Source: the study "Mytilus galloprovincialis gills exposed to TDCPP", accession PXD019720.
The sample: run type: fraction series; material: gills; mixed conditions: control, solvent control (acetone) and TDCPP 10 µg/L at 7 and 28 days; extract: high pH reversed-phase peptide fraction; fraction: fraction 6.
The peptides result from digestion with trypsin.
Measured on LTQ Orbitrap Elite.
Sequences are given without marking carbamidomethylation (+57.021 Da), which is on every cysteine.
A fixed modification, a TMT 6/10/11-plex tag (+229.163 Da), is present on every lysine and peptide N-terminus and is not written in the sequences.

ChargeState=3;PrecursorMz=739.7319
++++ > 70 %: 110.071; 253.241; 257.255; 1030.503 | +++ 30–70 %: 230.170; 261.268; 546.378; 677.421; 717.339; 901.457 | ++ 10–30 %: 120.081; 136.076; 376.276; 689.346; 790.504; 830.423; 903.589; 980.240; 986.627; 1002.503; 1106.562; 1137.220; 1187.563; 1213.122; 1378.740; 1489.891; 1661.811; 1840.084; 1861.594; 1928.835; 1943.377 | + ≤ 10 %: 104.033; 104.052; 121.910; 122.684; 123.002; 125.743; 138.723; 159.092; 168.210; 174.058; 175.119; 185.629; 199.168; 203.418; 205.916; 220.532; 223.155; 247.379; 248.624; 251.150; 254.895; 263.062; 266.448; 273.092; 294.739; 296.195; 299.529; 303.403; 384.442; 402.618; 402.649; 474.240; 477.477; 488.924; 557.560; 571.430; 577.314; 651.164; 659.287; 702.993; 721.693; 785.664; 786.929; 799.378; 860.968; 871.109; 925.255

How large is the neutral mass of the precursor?
2216.174 Da, calculated as (m/z − 1.00728) × 3.

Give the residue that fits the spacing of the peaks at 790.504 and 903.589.
The gap amounts to 113.085; the matching residue is leucine or isoleucine (L/I) at residue mass 113.084.

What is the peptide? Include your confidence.
DEGWLAEHM(+15.99)LIMGLK (99%)

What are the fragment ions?
104.052 → M immonium
110.071 → H immonium
159.092 → W immonium
230.170 → tag ion
376.276 → y1
474.240 → b2
546.378 → y3
677.421 → y4
689.346 → a4
717.339 → b4
790.504 → y5
830.423 → b5
901.457 → b6
903.589 → y6
986.627 → y7-64
1002.503 → a7
1030.503 → b7

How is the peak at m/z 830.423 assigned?
The signal at m/z 830.423 is annotated b5: the first 5 residues (DEGWL), charge 1+.

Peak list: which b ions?
b2, b4, b5, b6 and b7.